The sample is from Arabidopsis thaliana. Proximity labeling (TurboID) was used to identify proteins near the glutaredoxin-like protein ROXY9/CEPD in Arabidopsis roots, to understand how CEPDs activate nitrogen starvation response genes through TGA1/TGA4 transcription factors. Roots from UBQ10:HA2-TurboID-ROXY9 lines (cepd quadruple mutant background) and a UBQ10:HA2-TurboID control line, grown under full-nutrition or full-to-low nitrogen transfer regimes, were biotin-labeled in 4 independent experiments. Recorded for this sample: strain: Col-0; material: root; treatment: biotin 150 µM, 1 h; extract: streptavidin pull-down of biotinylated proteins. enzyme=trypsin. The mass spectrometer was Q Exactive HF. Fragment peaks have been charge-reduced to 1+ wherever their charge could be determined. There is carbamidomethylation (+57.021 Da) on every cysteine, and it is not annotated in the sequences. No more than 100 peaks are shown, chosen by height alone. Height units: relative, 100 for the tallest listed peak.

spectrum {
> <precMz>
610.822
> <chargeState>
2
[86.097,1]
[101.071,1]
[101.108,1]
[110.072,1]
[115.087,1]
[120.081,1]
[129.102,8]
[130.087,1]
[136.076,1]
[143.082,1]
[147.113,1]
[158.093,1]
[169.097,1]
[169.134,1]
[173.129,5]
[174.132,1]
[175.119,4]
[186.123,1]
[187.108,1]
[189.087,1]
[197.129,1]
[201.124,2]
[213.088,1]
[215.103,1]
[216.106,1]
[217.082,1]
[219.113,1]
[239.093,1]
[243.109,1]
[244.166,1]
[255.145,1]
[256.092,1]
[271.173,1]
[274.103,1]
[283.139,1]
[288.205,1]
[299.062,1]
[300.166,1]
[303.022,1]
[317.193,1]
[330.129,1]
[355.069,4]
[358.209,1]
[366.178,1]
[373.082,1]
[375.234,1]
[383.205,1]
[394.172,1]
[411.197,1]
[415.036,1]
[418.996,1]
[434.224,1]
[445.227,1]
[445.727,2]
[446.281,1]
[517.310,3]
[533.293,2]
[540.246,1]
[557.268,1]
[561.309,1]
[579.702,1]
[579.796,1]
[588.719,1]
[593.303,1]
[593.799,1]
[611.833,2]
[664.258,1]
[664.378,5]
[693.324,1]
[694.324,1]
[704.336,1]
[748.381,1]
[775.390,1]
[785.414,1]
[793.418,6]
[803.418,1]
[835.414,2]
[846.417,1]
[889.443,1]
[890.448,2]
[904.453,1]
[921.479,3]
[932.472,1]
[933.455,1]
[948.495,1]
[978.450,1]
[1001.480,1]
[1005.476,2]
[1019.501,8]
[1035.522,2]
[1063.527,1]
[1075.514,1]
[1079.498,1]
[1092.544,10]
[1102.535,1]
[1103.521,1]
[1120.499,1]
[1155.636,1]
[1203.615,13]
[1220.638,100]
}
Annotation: immonium L/I at 86.097 | immonium Q at 101.071 | a1 at 101.108 | immonium F at 120.081 | y1-NH3 at 158.093 | b2-NH3 at 169.097 | y1 at 175.119 | b2 at 186.123 | y2-NH3 at 271.173 | b3-NH3 at 283.139 | y2 at 288.205 | b3 at 300.166 | y3-NH3 at 358.209 | y3 at 375.234 | b4-NH3 at 411.197 | y5 at 517.310 | b5-NH3 at 540.246 | b5 at 557.268 | y6 at 664.378 | b6 at 704.336 | y7 at 793.418 | b8 at 846.417 | y8-NH3 at 904.453 | y8 at 921.479 | y9 at 1035.522 | y10-NH3 at 1075.514 | y10 at 1092.544 | prec at 1220.638
Possible peptides:
#1 KGNQEFAASIR | near certain
Matched intensity: 64% | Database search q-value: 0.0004 | Neutral mass: 1219.629 Da | Order not fixed by the main ion series: none